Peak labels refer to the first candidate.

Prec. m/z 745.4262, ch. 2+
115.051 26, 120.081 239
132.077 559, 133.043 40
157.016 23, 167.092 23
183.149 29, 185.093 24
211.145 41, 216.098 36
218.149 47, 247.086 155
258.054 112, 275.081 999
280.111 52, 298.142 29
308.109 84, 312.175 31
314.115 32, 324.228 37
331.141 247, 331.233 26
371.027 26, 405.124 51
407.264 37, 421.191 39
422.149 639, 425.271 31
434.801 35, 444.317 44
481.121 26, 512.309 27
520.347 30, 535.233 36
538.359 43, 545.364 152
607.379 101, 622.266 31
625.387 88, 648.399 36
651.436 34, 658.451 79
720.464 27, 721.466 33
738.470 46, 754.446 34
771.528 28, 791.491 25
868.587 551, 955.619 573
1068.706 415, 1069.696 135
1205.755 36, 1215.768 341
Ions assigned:
mz,ion
275.08,b2
422.15,b3
955.62,y9
868.59,y8
1068.71,y10
1215.77,y11
120.08,immonium F
247.09,a2
545.36,y5
258.05,b2-NH3
658.45,y6
405.12,b3-NH3
218.15,y2
444.32,y4
538.36,internal PLLTL
211.15,internal PL
133.04,immonium C(cam)
421.19,internal C[+57.0215]FL
324.23,internal PLL
535.23,b4
434.80,y8++
622.27,b5
183.15,internal PL-CO
771.53,y7
331.23,y3
185.09,internal SP
Top candidate: NC[+57.0215]FLSPLLTLLAK [near certain]
Modified residues: carbamidomethylation on C2
Formula: C69H116N16O18S
Error: +0.3 ppm
Matched intensity: 72%
Backbone bonds with an ion: 10 of 12
Species: Homo sapiens
Order not shown by the fragments: N1-C2, A12-K13

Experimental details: The sample comes from Homo sapiens. Sample conditions: run type: fraction series; strain: Hep3B; material: cells; health: hepatocellular carcinoma; method: Q Exactive, data-dependent LC-MS/MS; fraction: fraction 24. Frag. method: HCD.